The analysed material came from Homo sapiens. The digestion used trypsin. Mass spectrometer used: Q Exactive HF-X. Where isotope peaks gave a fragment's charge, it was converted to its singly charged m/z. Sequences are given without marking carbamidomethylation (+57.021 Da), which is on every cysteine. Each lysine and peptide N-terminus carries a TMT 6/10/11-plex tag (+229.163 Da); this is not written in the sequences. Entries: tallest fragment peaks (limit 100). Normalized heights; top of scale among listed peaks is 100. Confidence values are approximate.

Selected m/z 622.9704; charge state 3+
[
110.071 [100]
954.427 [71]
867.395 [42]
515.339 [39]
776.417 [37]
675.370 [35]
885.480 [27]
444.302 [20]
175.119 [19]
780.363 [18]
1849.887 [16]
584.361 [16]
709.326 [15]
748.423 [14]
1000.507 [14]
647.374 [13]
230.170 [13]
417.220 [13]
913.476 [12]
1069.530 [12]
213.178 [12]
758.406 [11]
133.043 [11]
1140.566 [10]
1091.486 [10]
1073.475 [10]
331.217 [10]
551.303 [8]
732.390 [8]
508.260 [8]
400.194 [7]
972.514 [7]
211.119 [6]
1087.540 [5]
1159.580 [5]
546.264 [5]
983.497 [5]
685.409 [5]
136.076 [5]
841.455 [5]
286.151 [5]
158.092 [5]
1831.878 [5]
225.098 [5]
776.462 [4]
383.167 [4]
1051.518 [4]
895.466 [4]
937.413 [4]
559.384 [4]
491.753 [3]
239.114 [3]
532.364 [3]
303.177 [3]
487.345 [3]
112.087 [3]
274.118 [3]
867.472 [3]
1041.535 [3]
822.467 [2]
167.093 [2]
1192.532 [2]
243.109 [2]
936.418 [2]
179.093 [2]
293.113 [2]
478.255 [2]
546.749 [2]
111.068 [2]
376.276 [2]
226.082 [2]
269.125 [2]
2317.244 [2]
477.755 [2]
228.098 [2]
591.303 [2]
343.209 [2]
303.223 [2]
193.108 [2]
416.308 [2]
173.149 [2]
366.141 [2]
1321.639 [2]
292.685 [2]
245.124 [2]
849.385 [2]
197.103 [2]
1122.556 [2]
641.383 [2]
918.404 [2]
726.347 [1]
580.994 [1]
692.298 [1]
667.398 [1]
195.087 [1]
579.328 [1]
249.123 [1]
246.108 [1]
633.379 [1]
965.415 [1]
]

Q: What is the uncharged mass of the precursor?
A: 1865.889 Da [(m/z − 1.00728) × 3].

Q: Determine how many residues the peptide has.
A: It has 14 residues.

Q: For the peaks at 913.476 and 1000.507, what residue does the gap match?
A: It works out to 87.031, which fits serine (S) (residue mass 87.032).

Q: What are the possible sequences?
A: TLACTHSSAYENQR
Assignment confidence: 0.99

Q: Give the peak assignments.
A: 110.07 = immonium H; 954.43 = y8; 867.40 = y7; 515.34 = b3; 776.42 = b5; 675.37 = b4; 885.48 = a6; 444.30 = b2; 175.12 = y1; 780.36 = y6; 709.33 = y5; 748.42 = a5; 1000.51 = b7; 647.37 = a4; 230.17 = intact tag; 417.22 = y3; 913.48 = b6; 1069.53 = b8-H2O; 758.41 = b5-H2O; 133.04 = immonium C(cam); 1140.57 = b9-H2O; 1091.49 = y9; 1073.48 = y9-H2O; 331.22 = b1; 400.19 = y3-NH3; 972.51 = a7; 211.12 = TH-CO internal; 1087.54 = b8; 546.26 = y4; 136.08 = immonium Y; 286.15 = y2-NH3; 158.09 = y1-NH3; 225.10 = HS internal; 383.17 = HSSA internal; 895.47 = b6-H2O; 491.75 = b7-H2O(2+); 239.11 = TH internal; 303.18 = y2; 487.35 = a3; 112.09 = immonium R-NH3; 1192.53 = y10; 243.11 = NQ internal; 936.42 = y8-H2O; 293.11 = YE internal; 228.10 = SSA-H2O internal; 303.22 = a1; 416.31 = a2; 1321.64 = b10; 849.39 = y7-H2O; 197.10 = HS-CO internal; 692.30 = y5-NH3; 246.11 = SSA internal

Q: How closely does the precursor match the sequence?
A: The mass error is 0.0 ppm, as the calculated m/z is 622.9704.

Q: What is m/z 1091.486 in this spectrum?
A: The peak at m/z 1091.486 is assigned to y9, which represents the last 9 residues (HSSAYENQR), charge 1+.

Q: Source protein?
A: Maestro heat-like repeat-containing protein family member 1 (MROH1, Q8NDA8), residues 1326 to 1339.

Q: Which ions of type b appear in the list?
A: b1, b2, b3, b4, b5, b6, b7, b8 and b10.